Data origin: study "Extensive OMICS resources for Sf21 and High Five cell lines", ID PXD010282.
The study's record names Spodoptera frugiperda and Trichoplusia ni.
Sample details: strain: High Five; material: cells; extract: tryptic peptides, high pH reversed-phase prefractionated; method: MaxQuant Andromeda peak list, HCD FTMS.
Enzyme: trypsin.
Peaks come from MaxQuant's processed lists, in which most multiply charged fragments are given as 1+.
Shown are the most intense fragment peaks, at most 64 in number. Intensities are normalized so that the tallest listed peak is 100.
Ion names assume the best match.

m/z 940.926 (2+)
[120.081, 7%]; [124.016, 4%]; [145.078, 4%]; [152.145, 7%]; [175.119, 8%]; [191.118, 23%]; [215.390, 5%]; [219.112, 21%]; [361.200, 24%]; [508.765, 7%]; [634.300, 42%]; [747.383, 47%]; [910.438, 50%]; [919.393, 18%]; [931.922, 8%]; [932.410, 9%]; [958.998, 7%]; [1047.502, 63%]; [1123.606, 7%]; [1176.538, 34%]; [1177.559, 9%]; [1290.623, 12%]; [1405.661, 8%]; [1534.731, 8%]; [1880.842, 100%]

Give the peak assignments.
175.119,y1
361.200,y2
634.300,y5
747.383,y6
910.438,y7
1047.502,y8
1176.538,y9
219.112,b2
191.118,a2
931.922,parent-H2O²⁺
932.410,parent-NH3²⁺
1880.842,parent
120.081,F immonium

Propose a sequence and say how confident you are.
AFEEDLEHYLGSEWR - very strong

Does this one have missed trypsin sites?
It has none.

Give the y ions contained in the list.
y1, y2, y5, y6, y7, y8 and y9.